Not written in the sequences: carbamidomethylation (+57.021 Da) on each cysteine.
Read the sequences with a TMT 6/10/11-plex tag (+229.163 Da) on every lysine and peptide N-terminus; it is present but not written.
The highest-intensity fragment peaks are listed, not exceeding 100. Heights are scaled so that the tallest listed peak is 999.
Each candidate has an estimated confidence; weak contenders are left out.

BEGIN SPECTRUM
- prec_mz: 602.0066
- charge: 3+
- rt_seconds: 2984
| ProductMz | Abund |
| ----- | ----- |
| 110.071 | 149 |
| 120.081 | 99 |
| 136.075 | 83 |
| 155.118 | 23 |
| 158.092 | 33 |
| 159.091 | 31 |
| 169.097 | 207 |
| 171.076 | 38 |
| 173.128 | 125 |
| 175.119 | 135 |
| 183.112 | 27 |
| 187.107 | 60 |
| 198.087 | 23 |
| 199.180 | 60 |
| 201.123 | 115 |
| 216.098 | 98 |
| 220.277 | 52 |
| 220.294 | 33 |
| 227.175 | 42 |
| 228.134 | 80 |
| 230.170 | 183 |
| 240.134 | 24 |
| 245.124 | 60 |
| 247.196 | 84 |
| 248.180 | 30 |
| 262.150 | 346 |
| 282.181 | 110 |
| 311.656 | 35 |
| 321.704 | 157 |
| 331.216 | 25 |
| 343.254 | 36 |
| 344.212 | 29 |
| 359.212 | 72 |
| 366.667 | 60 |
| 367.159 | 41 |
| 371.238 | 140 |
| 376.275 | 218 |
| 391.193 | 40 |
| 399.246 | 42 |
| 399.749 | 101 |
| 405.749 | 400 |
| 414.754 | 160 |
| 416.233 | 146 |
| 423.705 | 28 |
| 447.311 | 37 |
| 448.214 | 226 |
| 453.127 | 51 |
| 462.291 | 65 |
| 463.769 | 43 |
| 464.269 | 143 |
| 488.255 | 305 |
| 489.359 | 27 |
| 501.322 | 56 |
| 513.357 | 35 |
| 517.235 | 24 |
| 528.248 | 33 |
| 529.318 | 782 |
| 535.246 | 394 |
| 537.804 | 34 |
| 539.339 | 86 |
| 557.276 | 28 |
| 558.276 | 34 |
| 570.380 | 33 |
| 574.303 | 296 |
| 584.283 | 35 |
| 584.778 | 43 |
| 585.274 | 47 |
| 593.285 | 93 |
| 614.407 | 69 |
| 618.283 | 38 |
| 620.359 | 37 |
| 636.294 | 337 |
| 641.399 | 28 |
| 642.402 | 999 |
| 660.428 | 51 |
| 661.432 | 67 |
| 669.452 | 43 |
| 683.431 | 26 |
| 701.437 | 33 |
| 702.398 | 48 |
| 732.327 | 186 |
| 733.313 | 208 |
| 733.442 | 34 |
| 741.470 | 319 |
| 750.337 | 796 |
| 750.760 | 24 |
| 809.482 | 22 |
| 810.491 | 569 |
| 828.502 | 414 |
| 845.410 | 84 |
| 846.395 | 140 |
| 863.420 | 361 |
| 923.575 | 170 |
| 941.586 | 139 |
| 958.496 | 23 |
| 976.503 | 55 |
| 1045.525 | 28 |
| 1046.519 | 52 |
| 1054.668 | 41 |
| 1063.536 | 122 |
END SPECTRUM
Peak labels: 175.119 (y1+ +R) | 262.150 (y2+ +S) | 391.193 (y3+ +E) | 448.214 (y4+ +G) | 535.246 (y5+ +S) | 636.294 (y6+ +T) | 750.337 (y7+ +N) | 863.420 (y8+ +L) | 976.503 (y9+ +L) | 1063.536 (y10+ +S) | 416.233 (b2+ +GE) | 529.318 (b3+ +I) | 642.402 (b4+ +I) | 741.470 (b5+ +V) | 828.502 (b6+ +S) | 941.586 (b7+ +L) | 1054.668 (b8+ +L) | 158.092 (y1-NH3+) | 245.124 (y2-NH3+) | 216.098 (y4-NH3++) | 517.235 (y5-H2O+) | 618.283 (y6-H2O+) | 732.327 (y7-H2O+) | 733.313 (y7-NH3+) | 366.667 (y7-H2O++) | 367.159 (y7-NH3++) | 845.410 (y8-H2O+) | 846.395 (y8-NH3+) | 423.705 (y8-NH3++) | 958.496 (y9-H2O+) | 1045.525 (y10-H2O+) | 1046.519 (y10-NH3+) | 810.491 (b6-H2O+) | 923.575 (b7-H2O+) | 501.322 (a3+) | 614.407 (a4+) | 169.097 (int VS-H2O) | 173.128 (int SL-CO) | 183.112 (int SL-H2O) | 187.107 (int VS) | 199.180 (int II-CO) | 201.123 (int SL) | 227.175 (int II) | 228.134 (int LN) | 230.170 (intact tag)
Leading candidate: GEIIVSLLNTSGESR
Reliability: 99%
Close rivals: none found
PTMs: only the fixed ones | Elemental formula: C74[13C]4H135N20[15N]O27 | Precursor mass error: +2.2 ppm | Share of listed intensity explained: 68% | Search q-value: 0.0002 | Measured neutral mass: 1802.998 Da

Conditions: The sample was sourced from Oceanidesulfovibrio marinus. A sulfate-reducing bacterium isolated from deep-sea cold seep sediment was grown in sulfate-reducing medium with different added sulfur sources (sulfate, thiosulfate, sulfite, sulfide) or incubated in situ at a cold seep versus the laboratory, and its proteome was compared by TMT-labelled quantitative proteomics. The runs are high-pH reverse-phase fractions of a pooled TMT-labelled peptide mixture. Sample details: run type: fraction series; strain: CS1; material: cells. The enzyme used for digestion was trypsin. The fragmentation method was HCD, and the measurements were made on Q Exactive Plus.